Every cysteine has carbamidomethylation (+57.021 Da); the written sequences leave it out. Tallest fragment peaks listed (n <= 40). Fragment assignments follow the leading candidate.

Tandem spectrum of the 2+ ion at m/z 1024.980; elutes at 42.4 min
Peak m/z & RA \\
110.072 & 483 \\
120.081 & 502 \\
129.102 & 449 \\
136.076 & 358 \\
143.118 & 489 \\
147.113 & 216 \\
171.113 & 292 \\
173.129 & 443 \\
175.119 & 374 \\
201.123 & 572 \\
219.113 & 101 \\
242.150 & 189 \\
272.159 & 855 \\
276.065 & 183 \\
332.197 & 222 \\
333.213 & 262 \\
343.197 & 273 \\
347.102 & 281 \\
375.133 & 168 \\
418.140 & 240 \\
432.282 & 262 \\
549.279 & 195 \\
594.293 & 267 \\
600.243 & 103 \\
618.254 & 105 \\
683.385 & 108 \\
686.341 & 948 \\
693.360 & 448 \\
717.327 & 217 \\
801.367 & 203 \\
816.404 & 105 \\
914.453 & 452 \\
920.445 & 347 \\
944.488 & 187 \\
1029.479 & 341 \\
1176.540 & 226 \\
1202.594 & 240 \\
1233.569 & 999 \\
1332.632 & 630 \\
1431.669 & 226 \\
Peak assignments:
* 175.119 = y1
* 549.279 = y4
* 686.341 = y5
* 801.367 = y6
* 914.453 = y7
* 1029.479 = y8
* 1176.540 = y9
* 1233.569 = y10
* 1332.632 = y11
* 201.123 = b2
* 272.159 = b3
* 343.197 = b4
* 618.254 = b6
* 717.327 = b7
* 600.243 = b6-H2O
* 173.129 = a2
* 276.065 = int. CD
* 347.102 = int. ACD
* 375.133 = int. CDV
* 418.140 = int. AACD
* 110.072 = H immonium
* 120.081 = F immonium
Peptide call: SLAACDVVGFDLDHTLCR - firm, 99%
Modifications: only the fixed ones | Molecular formula: C86H137N25O29S2 | Calculated monoisotopic mass: 2047.9455 Da | Explained intensity: 65% | Backbone bonds with an ion: 13 of 17 | Taxon: Homo sapiens | Order not shown by the fragments: S1-L2, C5-D6, T15-C17

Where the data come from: The biological material was derived from Homo sapiens. The sample: run type: fraction series; strain: MHCC97H; material: cells; health: hepatocellular carcinoma; method: Q Exactive, data-dependent LC-MS/MS. Tandem mass spectra were obtained by HCD.